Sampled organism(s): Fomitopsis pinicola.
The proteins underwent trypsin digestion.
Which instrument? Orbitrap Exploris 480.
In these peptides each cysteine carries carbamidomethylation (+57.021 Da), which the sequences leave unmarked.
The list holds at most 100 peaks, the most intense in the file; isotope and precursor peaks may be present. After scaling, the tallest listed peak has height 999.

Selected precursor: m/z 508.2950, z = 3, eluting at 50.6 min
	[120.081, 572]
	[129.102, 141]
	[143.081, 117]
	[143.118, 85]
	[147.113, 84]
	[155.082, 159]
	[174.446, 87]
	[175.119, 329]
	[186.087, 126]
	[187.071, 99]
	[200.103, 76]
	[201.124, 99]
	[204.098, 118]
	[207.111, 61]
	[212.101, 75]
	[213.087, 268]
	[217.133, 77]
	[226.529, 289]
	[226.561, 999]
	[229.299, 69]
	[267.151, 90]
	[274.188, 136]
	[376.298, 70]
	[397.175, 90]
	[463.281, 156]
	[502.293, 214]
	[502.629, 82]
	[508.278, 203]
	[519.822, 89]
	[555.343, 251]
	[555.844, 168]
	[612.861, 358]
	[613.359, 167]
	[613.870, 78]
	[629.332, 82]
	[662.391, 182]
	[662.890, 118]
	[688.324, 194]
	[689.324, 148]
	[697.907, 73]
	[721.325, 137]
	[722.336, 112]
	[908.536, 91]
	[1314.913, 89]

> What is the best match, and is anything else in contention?
1. QAVDALAERPAILR (99%)

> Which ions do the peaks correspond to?
175.119  y1
200.103  b2
397.175  b4-NH3
463.281  y8 2+
502.293  prec-H2O 3+
502.629  prec-H2O 3+ 13C
519.822  y9 2+
555.343  y10 2+
555.844  y10 2+ 13C
612.861  y11 2+
613.359  y11 2+ 13C
662.391  y12 2+
662.890  y12 2+ 13C
697.907  y13 2+
908.536  y8-NH3

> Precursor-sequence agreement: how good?
The theoretical value, m/z 508.2949, yields a relative error of +0.3 ppm.